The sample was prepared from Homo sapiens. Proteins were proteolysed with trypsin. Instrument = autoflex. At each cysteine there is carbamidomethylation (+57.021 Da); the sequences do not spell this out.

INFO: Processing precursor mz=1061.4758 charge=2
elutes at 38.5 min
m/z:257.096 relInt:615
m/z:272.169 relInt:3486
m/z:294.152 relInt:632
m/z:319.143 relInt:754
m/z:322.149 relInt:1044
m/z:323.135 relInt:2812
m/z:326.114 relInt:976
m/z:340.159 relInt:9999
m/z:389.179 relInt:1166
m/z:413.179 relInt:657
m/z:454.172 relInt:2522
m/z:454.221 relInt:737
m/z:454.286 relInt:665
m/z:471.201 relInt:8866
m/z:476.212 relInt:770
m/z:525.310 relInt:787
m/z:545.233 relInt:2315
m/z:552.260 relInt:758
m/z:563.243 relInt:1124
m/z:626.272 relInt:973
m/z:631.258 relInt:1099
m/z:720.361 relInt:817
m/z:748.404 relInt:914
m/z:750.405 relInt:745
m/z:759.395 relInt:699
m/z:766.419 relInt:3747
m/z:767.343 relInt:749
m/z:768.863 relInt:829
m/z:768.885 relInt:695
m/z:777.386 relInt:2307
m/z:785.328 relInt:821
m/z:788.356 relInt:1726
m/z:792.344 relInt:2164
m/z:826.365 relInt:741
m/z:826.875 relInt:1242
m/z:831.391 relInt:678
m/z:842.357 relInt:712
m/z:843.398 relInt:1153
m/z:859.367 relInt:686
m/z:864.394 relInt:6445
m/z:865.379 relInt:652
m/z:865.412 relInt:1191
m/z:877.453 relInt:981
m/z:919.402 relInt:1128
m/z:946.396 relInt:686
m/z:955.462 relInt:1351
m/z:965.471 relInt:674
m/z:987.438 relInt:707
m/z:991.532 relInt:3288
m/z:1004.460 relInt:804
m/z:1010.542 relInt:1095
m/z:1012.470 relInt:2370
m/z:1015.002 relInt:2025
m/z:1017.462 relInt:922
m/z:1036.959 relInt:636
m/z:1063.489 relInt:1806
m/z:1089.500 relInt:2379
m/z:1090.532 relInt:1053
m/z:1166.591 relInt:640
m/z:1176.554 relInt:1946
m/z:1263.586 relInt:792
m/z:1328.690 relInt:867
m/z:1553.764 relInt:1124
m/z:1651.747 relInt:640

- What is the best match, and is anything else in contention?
  NPQMPQYSSPQPGSALS[Phospho]PR
Probability correct: 98%

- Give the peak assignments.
  272.169 (y2), 552.260 (y4), 767.343 (y7), 864.394 (y8), 1089.500 (y10), 1176.554 (y11), 1263.586 (y12), 1651.747 (y15), 826.365 (y15^2+), 1004.460 (y18^2+), 340.159 (b3), 471.201 (b4), 859.367 (b7), 946.396 (b8), 454.286 (y4-H3PO4), 525.310 (y5-H3PO4), 766.419 (y8-H3PO4), 991.532 (y10-H3PO4), 1553.764 (y15-H3PO4), 777.386 (y15-H3PO4^2+), 955.462 (y18-H3PO4^2+), 322.149 (b3-H2O), 323.135 (b3-NH3), 454.172 (b4-NH3), 842.357 (b7-NH3), 1012.470 (precursor-H3PO4^2+), 389.179 (internal PQY), 476.212 (internal PQYS), 563.243 (internal PQYSS)

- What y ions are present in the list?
  y2, y4, y7, y8, y10, y11, y12, y15 and y18.

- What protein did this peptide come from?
  AT-rich interactive domain-containing protein 1A (ARID1A, O14497), residues 756 to 774.